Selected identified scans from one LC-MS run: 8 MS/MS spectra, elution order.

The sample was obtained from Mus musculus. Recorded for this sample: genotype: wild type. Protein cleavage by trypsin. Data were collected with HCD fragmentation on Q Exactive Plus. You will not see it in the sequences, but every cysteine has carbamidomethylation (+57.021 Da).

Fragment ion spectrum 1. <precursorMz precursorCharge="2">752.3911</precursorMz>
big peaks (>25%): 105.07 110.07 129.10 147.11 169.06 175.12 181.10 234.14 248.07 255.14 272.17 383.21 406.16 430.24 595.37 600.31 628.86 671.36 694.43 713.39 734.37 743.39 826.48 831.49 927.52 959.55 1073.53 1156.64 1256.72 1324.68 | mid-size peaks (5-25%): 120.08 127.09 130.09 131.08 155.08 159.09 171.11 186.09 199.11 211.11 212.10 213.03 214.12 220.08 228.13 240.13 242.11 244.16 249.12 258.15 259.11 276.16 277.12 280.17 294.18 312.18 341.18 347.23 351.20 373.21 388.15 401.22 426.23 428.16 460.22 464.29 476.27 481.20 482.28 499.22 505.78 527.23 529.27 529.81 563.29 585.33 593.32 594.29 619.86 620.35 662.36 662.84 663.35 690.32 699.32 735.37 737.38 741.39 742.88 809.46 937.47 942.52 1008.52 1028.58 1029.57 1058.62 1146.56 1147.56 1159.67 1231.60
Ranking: {"SCPTVQHVLVAHR": "90%"}
Calculated mass: 1502.7776 Da
Precursor error: -6.6 ppm
Bonds covered: 11 of 12
Protein: Acetyl-coenzyme A synthetase 2-like, mitochondrial (Acss1, Q99NB1)
Fragment matches: 110.07: immonium H, 175.12: y1, 220.08: a2, 248.07: b2, 312.18: y2, 383.21: y3, 426.23: int. PTVQ, 428.16: b4-18, 482.28: y4, 527.23: b5-18, 529.81: y9^2, 563.29: int. PTVQH, 595.37: y5, 619.86: y11-18^2, 620.35: y11-17^2, 628.86: y11^2, 662.36: int. PTVQHV, 694.43: y6, 743.39: precursor-18^2, 831.49: y7, 942.52: y8-17, 959.55: y8, 1058.62: y9, 1159.67: y10, 1256.72: y11

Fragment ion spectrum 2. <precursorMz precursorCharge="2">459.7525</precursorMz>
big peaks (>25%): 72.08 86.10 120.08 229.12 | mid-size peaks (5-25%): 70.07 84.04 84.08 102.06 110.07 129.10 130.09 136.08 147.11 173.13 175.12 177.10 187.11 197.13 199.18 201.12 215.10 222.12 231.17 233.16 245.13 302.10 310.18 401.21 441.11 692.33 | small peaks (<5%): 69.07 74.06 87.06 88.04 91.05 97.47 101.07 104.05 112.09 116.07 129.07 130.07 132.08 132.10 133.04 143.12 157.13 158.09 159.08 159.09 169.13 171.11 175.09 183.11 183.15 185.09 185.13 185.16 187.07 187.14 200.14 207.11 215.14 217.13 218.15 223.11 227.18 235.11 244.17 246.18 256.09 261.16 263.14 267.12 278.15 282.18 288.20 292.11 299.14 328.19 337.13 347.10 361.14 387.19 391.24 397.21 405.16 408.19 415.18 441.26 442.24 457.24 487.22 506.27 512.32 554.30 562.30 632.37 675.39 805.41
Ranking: {"IIADDLMK": "99%"}
Calculated mass: 917.4892 Da
Precursor error: +1.4 ppm
Bonds covered: 6 of 7
Protein: Adenylate cyclase type 9 (Adcy9, P51830)
Fragment matches: 84.08: immonium K-17, 86.10: immonium L/I, 88.04: immonium D, 104.05: immonium M, 129.10: y1-18, 130.09: y1-17, 147.11: y1, 199.18: a2, 227.18: b2, 278.15: y2, 302.10: int. ADD, 391.24: y3, 415.18: int. IADD, 506.27: y4, 692.33: y6, 805.41: y7

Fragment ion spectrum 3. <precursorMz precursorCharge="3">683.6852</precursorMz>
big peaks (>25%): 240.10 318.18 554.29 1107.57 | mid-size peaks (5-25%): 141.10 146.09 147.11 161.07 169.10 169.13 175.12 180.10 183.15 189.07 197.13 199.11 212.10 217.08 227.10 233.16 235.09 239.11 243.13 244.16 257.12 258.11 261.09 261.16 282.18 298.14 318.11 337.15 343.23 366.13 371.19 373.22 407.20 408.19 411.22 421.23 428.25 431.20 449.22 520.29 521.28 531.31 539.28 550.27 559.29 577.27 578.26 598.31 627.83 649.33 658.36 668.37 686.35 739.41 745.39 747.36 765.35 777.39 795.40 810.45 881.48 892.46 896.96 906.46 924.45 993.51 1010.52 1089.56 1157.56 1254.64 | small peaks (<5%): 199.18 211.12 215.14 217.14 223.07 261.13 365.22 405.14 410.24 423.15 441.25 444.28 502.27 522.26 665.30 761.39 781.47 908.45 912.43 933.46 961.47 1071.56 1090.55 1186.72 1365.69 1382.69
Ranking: {"QQPALEQFPEAAAHSTPVK": "99%"}
Calculated mass: 2048.0327 Da
Precursor error: +0.5 ppm
Bonds covered: 13 of 18
Fragment matches: 141.10: int. PA-28, 147.11: y1, 169.10: int. PA, 169.13: int. PV-28, 197.13: int. PV, 199.11: int. TP, 215.14: int. LE-28, 227.10: int. PE, 239.11: b2-18, 240.10: b2-17, 243.13: int. LE, 257.12: b2, 258.11: int. EQ, 282.18: int. PAL, 298.14: int. PEA, 337.15: b3-17, 343.23: y3, 371.19: int. LEQ, 407.20: b4-18, 408.19: b4-17, 410.24: int. QPAL, 411.22: int. PALE, 441.25: y9^2, 444.28: y4, 520.29: b5-18, 531.31: y5, 539.28: int. PALEQ, 554.29: y11^2, 577.27: int. PEAAAH, 598.31: y17^3, 627.83: y12^2, 649.33: b6-18, 668.37: y6, 686.35: int. PALEQF, 739.41: y7, 777.39: b7-18, 795.40: b7, 810.45: y8, 881.48: y9, 896.96: y17^2, 924.45: b8-18, 1010.52: y10, 1089.56: y11-18, 1090.55: y11-17, 1107.57: y11, 1254.64: y12, 1365.69: y13-17, 1382.69: y13

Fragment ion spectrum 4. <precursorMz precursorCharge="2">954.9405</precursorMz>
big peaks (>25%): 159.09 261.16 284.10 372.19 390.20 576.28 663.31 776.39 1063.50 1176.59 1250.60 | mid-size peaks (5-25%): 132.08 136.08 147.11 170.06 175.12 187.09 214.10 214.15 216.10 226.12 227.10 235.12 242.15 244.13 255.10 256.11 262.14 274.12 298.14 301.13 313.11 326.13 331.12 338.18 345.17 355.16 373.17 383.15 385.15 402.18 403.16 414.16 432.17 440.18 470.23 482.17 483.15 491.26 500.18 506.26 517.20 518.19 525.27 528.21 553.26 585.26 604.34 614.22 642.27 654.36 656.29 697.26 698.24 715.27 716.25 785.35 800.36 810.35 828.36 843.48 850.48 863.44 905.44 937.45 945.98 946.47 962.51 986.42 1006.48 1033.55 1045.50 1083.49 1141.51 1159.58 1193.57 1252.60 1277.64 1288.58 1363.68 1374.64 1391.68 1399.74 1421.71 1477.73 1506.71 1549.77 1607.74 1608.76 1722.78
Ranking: {"WNTDNTLGTEISWENK at M+1": "90%"}
Calculated mass: 1906.8697 Da
Bonds covered: 14 of 15
Fragment matches: 147.11: y1, 159.09: immonium W, 216.10: int. NT, 244.13: y2-17, 256.11: int. SW-18, 261.16: y2, 274.12: int. SW, 284.10: b2-17, 301.13: b2, 313.11: int. NTD-18, 331.12: int. NTD, 372.19: y3-18, 373.17: y3-17, 385.15: b3-17, 390.20: y3, 402.18: b3, 403.16: int. SWE, 432.17: int. TDNT, 500.18: b4-17, 517.20: b4, 576.28: y4, 614.22: b5-17, 663.31: y5, 715.27: b6-17, 776.39: y6, 828.36: b7-17, 905.44: y7, 986.42: b9-17, 1006.48: y8, 1045.50: y9-18, 1063.50: y9, 1176.59: y10, 1277.64: y11, 1374.64: y12-17, 1391.68: y12, 1506.71: y13, 1607.74: y14, 1608.76: y14+i

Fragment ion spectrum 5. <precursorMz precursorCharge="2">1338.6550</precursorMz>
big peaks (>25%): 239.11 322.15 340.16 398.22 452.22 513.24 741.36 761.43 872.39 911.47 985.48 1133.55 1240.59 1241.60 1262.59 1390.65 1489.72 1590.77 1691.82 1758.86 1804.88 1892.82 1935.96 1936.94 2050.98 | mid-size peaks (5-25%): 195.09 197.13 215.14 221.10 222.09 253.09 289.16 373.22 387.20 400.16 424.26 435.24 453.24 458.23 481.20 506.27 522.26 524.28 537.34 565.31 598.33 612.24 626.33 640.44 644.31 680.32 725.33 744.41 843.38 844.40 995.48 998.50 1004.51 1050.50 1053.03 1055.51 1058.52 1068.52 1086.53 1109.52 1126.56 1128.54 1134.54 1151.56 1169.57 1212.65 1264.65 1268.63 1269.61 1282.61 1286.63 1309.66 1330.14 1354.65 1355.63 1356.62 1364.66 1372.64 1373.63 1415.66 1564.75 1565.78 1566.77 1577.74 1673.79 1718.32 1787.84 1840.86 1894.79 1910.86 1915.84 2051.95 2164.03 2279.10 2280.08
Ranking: {"IFHDLDMLTTVQEENEPVIYNR": "99%"}
Calculated mass: 2675.2901 Da
Precursor error: +2.0 ppm
Bonds covered: 16 of 21
Protein: Serine beta-lactamase-like protein LACTB, mitochondrial (Lactb, Q9EP89)
Fragment matches: 197.13: int. PV, 215.14: int. LT, 253.09: int. HD, 289.16: y2, 398.22: b3, 400.16: int. FHD, 452.22: y3, 481.20: int. HDLD, 513.24: b4, 565.31: y4, 598.33: a5, 626.33: b5, 741.36: b6, 744.41: y6-17, 761.43: y6, 844.40: a7, 872.39: b7, 985.48: b8, 1004.51: y8, 1068.52: b9-18, 1086.53: b9, 1133.55: y9, 1169.57: b10-18, 1262.59: y10, 1268.63: b11-18, 1286.63: b11, 1330.14: precursor-17^2, 1372.64: y11-18, 1373.63: y11-17, 1390.65: y11, 1489.72: y12, 1590.77: y13, 1673.79: y14-18, 1691.82: y14, 1804.88: y15, 1915.84: b16, 1935.96: y16, 2050.98: y17, 2164.03: y18, 2279.10: y19

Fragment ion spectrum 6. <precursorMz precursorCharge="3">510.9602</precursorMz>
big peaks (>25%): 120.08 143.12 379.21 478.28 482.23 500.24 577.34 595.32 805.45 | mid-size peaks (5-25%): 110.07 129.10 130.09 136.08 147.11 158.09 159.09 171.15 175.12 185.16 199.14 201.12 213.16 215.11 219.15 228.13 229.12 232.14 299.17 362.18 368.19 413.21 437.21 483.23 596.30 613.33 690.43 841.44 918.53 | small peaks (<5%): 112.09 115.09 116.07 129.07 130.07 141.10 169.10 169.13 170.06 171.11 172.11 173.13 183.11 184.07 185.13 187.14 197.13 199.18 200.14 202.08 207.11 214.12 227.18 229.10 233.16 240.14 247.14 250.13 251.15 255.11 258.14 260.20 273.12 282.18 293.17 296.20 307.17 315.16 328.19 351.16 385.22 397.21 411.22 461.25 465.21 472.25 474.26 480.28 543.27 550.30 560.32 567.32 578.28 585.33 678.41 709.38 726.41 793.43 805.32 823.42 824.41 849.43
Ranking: {"RHYRIGLNLFNK": "90%"}
Calculated mass: 1529.8579 Da
Precursor error: +0.6 ppm
Bonds covered: 4 of 11
Fragment matches: 110.07: immonium H, 112.09: immonium R-17, 120.08: immonium F, 129.10: y1-18, 130.09: y1-17, 136.08: immonium Y, 147.11: y1, 229.12: b3^2, 307.17: b4^2, 585.33: a4, 595.32: b4-18, 596.30: b4-17, 613.33: b4, 709.38: b5-17, 726.41: b5, 805.45: y7, 918.53: y8

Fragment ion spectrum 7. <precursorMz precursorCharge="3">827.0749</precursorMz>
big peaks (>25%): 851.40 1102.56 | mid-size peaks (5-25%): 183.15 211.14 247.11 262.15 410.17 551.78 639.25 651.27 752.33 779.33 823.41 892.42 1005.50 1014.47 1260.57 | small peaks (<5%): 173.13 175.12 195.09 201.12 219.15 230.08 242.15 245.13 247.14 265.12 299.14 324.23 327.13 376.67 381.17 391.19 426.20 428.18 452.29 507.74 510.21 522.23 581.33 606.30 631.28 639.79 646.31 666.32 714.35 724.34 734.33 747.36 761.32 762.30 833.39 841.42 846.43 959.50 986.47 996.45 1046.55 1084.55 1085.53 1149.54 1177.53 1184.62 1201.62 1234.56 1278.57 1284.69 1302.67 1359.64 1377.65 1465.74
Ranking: {"HGWEELVYYTVPLIQEMESR": "90%"}
Calculated mass: 2478.1889 Da
Precursor error: +5.6 ppm
Bonds covered: 18 of 19
Protein: Protein NipSnap homolog 2 (Nipsnap2, O55126)
Fragment matches: 173.13: int. TV-28, 175.12: y1, 183.15: int. PL-28, 195.09: b2, 201.12: int. TV, 211.14: int. PL, 242.15: int. IQ, 245.13: y2-17, 247.11: int. YT-18, 262.15: y2, 265.12: int. YT, 299.14: int. YY-28, 324.23: int. PLI, 327.13: int. YY, 376.67: b6^2, 381.17: b3, 391.19: y3, 410.17: int. YYT-18, 426.20: b7^2, 428.18: int. YYT, 452.29: int. PLIQ, 507.74: b8^2, 510.21: b4, 522.23: y4, 551.78: y9^2, 581.33: int. PLIQE, 639.25: b5, 639.79: b10^2, 651.27: y5, 724.34: a6, 734.33: b6-18, 752.33: b6, 761.32: y6-18, 762.30: y6-17, 779.33: y6, 823.41: a7, 833.39: b7-18, 851.40: b7, 892.42: y7, 986.47: a8, 996.45: b8-18, 1005.50: y8, 1014.47: b8, 1084.55: y9-18, 1085.53: y9-17, 1102.56: y9, 1149.54: a9, 1177.53: b9, 1201.62: y10, 1260.57: b10-18, 1278.57: b10, 1302.67: y11, 1359.64: b11-18, 1377.65: b11, 1465.74: y12

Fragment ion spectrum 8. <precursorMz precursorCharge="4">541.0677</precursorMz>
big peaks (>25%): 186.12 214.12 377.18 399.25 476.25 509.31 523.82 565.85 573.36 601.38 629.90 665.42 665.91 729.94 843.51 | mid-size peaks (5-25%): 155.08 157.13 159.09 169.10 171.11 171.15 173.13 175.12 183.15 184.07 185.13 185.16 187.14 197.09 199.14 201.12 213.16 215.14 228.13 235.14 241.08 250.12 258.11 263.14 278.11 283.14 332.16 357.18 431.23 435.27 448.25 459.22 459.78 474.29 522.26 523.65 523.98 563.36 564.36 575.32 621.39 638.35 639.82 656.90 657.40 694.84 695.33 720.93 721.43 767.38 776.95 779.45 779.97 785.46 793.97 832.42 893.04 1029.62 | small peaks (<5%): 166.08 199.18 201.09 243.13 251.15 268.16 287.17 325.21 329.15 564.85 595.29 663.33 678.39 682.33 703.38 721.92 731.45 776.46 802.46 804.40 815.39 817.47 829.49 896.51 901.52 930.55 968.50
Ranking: {"VNYVVQEAIVVIRDIFRK": "99%"}
Calculated mass: 2160.2419 Da
Precursor error: -0.1 ppm
Bonds covered: 12 of 17
Protein: AP-2 complex subunit beta (Ap2b1, Q9DBG3)
Fragment matches: 157.13: int. AI-28, 171.15: int. VV-28, 185.13: int. AI, 185.16: int. IV-28, 186.12: a2, 197.09: b2-17, 199.14: int. VV, 201.09: int. EA, 213.16: int. IV, 214.12: b2, 228.13: int. VQ, 235.14: int. YV-28, 250.12: int. NY-28, 258.11: int. QE, 263.14: int. YV, 278.11: int. NY, 329.15: int. QEA, 357.18: int. VQE, 377.18: b3, 448.25: a4, 459.22: b4-17, 474.29: y7^2, 476.25: b4, 523.82: y8^2, 563.36: y4, 564.36: y9-18^2, 564.85: y9-17^2, 573.36: y9^2, 575.32: b5, 621.39: y10-17^2, 629.90: y10^2, 665.42: y11^2, 678.39: y5, 703.38: b6, 720.93: y12-18^2, 721.43: y12-17^2, 729.94: y12^2, 785.46: y13-17^2, 793.97: y13^2, 815.39: b7-17, 817.47: y6-17, 832.42: b7, 843.51: y14^2, 893.04: y15^2, 930.55: y7-17, 1029.62: y8-17